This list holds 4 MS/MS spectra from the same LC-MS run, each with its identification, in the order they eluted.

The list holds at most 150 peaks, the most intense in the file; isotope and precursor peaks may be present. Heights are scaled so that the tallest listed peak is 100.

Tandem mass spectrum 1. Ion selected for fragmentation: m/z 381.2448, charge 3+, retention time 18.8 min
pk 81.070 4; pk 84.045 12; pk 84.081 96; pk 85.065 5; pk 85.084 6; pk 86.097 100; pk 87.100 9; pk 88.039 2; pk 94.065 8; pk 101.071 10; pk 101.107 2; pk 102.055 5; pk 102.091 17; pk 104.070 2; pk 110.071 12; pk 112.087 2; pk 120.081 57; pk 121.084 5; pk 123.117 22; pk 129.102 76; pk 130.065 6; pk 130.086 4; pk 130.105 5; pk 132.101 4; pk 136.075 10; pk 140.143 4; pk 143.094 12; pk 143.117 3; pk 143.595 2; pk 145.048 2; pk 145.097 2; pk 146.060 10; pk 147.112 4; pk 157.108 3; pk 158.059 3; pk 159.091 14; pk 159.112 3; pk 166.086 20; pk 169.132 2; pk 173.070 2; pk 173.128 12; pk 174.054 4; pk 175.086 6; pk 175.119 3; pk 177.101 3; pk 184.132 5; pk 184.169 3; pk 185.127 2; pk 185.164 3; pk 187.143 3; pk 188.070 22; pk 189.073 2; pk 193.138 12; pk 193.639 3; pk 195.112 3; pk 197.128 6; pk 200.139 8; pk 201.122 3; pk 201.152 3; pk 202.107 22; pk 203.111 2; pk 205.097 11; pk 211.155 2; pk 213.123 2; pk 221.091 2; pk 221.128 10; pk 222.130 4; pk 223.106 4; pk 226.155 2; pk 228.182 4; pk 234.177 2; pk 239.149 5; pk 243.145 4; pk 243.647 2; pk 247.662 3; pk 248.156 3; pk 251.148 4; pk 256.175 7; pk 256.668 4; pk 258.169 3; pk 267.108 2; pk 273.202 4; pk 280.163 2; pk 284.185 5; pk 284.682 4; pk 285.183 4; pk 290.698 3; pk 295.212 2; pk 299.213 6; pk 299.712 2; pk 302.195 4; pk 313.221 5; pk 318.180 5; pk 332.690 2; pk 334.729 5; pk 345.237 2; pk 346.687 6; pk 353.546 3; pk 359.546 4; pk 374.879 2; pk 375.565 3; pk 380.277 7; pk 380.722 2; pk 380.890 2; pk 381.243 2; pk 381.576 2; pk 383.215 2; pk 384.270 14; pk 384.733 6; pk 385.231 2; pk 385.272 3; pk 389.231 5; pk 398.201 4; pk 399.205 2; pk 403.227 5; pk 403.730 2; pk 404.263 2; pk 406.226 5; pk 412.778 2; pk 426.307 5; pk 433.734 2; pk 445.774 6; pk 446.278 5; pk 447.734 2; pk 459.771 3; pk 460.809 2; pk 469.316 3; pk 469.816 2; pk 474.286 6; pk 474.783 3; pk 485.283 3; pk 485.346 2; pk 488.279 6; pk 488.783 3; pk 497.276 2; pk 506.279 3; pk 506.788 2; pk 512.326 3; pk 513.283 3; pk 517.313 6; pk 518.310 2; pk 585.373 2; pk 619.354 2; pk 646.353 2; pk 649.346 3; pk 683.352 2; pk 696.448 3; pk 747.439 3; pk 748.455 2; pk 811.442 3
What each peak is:
205.097 → y1 +W
318.180 → y2 +L
517.313 → y4 +AK
256.175 → b2 +RV
384.270 → b3 +K
512.326 → b4 +Q
256.668 → b4(2+)
696.448 → b6 +IA
412.778 → b7(2+) +K
469.316 → b8(2+) +L
239.149 → b2-NH3
120.081 → b2-NH3(2+)
247.662 → b4-H2O(2+)
248.156 → b4-NH3(2+)
404.263 → b7-NH3(2+)
460.809 → b8-NH3(2+)
228.182 → a2
375.565 → parent-NH3(3+)
381.243 → parent(3+)
313.221 → int IAK
426.307 → int IAKL
84.045 → imm. Q-NH3
84.081 → imm. K-NH3
86.097 → imm. L/I
101.071 → imm. Q
101.107 → imm. K
112.087 → imm. R-NH3
159.091 → imm. W
85.084 → imm. K-NH3 M+1
87.100 → imm. L/I M+1
381.576 → parent(3+) M+1
385.272 → b3 M+1
469.816 → b8(2+) M+1
518.310 → y4 M+1
Plausible peptides:
1) RVKQIAKLW (prob. 99%)
Protein match: Histone-lysine N-methyltransferase 2C (KMT2C, Q8NEZ4)
Organism: Homo sapiens

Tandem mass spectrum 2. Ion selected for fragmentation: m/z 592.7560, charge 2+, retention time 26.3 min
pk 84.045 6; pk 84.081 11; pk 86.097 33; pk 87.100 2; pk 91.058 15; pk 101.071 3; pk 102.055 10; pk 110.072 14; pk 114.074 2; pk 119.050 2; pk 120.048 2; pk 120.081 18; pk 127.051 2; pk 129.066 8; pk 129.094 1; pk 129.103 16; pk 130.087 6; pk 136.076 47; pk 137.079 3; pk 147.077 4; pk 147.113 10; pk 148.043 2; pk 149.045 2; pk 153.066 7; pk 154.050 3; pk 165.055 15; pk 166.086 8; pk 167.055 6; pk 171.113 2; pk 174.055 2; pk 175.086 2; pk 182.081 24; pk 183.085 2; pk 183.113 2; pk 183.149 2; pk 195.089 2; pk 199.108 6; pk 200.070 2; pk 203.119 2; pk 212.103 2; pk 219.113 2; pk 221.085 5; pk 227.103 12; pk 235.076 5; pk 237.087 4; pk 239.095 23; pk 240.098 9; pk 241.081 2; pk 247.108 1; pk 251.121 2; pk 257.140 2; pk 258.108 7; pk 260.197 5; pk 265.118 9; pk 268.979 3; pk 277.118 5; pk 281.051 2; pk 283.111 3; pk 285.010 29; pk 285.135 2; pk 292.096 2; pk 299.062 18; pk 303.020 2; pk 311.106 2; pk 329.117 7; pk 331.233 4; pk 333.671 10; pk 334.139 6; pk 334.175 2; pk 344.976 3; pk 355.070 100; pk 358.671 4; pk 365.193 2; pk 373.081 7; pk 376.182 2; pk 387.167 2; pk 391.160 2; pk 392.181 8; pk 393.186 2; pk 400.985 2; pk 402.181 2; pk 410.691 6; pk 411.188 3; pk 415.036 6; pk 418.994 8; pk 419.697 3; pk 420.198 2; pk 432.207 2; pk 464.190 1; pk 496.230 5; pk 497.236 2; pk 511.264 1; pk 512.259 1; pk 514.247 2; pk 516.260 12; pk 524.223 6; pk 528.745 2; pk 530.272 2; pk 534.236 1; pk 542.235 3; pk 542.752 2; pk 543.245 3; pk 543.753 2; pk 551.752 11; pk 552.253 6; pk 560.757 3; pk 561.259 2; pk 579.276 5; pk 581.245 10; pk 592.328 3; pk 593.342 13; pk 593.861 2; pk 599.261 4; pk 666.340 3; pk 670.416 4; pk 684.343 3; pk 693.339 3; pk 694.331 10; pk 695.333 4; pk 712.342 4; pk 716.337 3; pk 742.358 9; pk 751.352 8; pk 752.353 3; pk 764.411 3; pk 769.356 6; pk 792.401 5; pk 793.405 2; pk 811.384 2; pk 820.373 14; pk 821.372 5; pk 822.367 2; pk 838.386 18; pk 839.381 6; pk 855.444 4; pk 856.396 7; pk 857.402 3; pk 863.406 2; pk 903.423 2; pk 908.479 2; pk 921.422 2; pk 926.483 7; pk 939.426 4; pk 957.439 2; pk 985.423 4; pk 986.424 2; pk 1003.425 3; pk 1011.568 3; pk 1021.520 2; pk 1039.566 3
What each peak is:
182.081 → y1 +Y
329.117 → y2 +M[+15.9949]
258.108 → b2 +EQ
542.235 → b4 +FH
599.261 → b5 +G
712.342 → b6 +L
769.356 → b7 +G
856.396 → b8 +S
1003.425 → b9 +M[+15.9949]
265.118 → y2-CH4SO
311.106 → y2-H2O
579.276 → y6-CH4SO
716.337 → y7-CH4SO
863.406 → y8-CH4SO
241.081 → b2-NH3
387.167 → b3-H2O
524.223 → b4-H2O
581.245 → b5-H2O
694.331 → b6-H2O
751.352 → b7-H2O
376.182 → b7-H2O(2+)
838.386 → b8-H2O
419.697 → b8-H2O(2+)
939.426 → b9-CH4SO
985.423 → b9-H2O
102.055 → a1
514.247 → a4
684.343 → a6
560.757 → parent-CH4SO(2+)
292.096 → int GSM[+15.9949]
365.193 → int HGLG
84.045 → imm. E-H2O
86.097 → imm. L/I
101.071 → imm. Q
110.072 → imm. H
120.081 → imm. F
136.076 → imm. Y
87.100 → imm. L/I M+1
137.079 → imm. Y M+1
183.085 → y1 M+1
420.198 → b8-H2O(2+) M+1
561.259 → parent-CH4SO(2+) M+1
695.333 → b6-H2O M+1
752.353 → b7-H2O M+1
839.381 → b8-H2O M+1
857.402 → b8 M+1
986.424 → b9-H2O M+1
Plausible peptides:
1) EQFHGLGSM[+15.9949]Y (prob. 99%)
Protein match: Ras-related protein Rab-20 (RAB20, Q9NX57)
Organism: Homo sapiens

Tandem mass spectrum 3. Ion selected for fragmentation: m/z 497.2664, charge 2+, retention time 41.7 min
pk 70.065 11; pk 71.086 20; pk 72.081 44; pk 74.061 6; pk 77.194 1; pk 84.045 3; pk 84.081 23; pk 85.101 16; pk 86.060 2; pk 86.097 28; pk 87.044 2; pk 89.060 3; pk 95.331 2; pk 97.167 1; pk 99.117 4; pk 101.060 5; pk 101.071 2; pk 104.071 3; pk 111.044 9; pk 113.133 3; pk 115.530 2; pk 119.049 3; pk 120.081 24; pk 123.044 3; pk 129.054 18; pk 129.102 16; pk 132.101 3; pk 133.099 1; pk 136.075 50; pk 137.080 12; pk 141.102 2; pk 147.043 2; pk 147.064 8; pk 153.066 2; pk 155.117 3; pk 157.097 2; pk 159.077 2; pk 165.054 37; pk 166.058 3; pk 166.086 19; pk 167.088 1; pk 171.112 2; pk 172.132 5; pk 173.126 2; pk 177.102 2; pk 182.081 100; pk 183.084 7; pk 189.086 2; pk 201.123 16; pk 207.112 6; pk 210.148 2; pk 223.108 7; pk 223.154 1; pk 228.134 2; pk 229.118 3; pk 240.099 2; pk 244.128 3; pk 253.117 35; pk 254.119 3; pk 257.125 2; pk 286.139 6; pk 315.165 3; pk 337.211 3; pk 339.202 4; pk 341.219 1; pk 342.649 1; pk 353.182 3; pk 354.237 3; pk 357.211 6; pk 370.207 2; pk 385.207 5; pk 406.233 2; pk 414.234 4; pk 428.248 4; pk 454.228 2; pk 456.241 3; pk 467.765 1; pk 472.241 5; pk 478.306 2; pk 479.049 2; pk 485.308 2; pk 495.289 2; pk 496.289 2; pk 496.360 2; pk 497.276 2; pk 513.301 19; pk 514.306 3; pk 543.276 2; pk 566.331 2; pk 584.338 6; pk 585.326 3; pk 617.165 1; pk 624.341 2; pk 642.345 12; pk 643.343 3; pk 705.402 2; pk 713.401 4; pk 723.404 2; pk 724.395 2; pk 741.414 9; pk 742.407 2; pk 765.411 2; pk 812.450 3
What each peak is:
182.081 → y1 +Y
253.117 → y2 +A
765.411 → y7
229.118 → b2 +DL
357.211 → b3 +K
472.241 → b4 +D
585.326 → b5 +L
642.345 → b6 +G
741.414 → b7 +V
812.450 → b8 +A
339.202 → b3-H2O
454.228 → b4-H2O
624.341 → b6-H2O
723.404 → b7-H2O
724.395 → b7-NH3
201.123 → a2
129.102 → int GV-CO
157.097 → int GV
171.112 → int LG
228.134 → int GVA
244.128 → int KD
286.139 → int DLG
341.219 → int LGVA
385.207 → int DLGV
414.234 → int KDLG
72.081 → imm. V
84.081 → imm. K-NH3
86.097 → imm. L/I
136.075 → imm. Y
137.080 → imm. Y M+1
183.084 → y1 M+1
254.119 → y2 M+1
643.343 → b6 M+1
742.407 → b7 M+1
Plausible peptides:
1) DLKDLGVAY (prob. 99%)
Protein match: Probable helicase senataxin (SETX, Q7Z333)
Organism: Homo sapiens

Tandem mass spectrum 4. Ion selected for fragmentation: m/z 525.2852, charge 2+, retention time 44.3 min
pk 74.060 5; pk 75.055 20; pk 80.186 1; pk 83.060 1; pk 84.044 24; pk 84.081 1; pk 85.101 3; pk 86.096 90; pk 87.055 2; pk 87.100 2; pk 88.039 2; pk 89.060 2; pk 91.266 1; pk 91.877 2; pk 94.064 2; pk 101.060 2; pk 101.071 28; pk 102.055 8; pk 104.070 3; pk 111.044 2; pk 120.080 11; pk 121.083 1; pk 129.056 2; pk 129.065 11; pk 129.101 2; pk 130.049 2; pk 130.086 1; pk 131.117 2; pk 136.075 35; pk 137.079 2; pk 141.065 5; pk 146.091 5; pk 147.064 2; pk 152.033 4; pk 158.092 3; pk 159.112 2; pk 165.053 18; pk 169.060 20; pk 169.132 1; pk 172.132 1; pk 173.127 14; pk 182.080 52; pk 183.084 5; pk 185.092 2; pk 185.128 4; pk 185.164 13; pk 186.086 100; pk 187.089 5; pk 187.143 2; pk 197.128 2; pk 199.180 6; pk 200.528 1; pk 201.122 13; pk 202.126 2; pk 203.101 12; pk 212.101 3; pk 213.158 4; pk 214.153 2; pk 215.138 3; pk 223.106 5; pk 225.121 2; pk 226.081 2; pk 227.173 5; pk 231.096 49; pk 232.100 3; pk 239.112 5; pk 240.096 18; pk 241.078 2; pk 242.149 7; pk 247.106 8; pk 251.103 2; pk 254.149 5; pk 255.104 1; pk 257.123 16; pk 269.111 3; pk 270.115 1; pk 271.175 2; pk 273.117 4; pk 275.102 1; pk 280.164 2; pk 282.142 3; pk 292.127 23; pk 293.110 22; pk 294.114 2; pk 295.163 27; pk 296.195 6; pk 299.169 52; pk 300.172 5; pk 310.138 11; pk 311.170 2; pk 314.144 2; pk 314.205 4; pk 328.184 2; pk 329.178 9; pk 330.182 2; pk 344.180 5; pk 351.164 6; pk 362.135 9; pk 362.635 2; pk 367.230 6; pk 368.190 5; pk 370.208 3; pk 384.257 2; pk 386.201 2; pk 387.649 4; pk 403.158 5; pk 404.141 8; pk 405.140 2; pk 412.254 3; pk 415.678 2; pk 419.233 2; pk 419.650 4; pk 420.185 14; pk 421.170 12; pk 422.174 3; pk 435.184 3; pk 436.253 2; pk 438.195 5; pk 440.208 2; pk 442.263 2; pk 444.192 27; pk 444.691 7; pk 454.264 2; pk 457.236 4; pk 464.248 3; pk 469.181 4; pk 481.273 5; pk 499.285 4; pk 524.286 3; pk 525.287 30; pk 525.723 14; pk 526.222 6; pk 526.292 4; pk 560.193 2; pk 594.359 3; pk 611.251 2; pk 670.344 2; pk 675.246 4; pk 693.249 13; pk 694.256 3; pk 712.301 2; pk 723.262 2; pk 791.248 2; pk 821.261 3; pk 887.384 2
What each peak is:
182.080 → y1 +Y
310.138 → y2 +Q
438.195 → y3 +Q
186.086 → b2 +GQ
299.169 → b3 +L
412.254 → b4 +I
499.285 → b5 +S
292.127 → y2-H2O
293.110 → y2-NH3
420.185 → y3-H2O
421.170 → y3-NH3
169.060 → b2-NH3
282.142 → b3-NH3
481.273 → b5-H2O
594.359 → b6-H2O
158.092 → a2
271.175 → a3
384.257 → a4
525.287 → parent(2+)
173.127 → int IS-CO
199.180 → int LI-CO
201.122 → int IS
214.153 → int QL-CO
227.173 → int LI
242.149 → int QL
257.123 → int QQ
296.195 → int LIS-H2O
311.170 → int SIQ-H2O
314.205 → int LIS
329.178 → int SIQ
370.208 → int IQQ
442.263 → int QLIS
457.236 → int SIQQ
84.044 → imm. Q-NH3
86.096 → imm. L/I
101.071 → imm. Q
136.075 → imm. Y
87.100 → imm. L/I M+1
137.079 → imm. Y M+1
183.084 → y1 M+1
187.089 → b2 M+1
202.126 → int IS M+1
294.114 → y2-NH3 M+1
300.172 → b3 M+1
330.182 → int SIQ M+1
422.174 → y3-NH3 M+1
Plausible peptides:
1) GQLISIQQY (prob. 99%)
Protein match: Fibronectin (FN1, P02751)
Organism: Homo sapiens

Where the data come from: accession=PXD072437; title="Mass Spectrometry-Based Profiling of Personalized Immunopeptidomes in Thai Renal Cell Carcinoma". Sample: Homo sapiens. Tissue pulverised and lysed; HLA class I complexes immunopurified with W6/32 antibody on Protein G; peptides eluted in 10% acetic acid; offline RP-HPLC into 11 pooled fractions; nano LC-MS/MS on Q Exactive, label-free. Sample conditions: material: kidney tumour tissue; clinical group: renal cell carcinoma; extract: HLA class I immunopeptides (W6/32 immunoprecipitation); fraction: 3. Undigested sample; no protease applied. Instrument used: Q Exactive HF.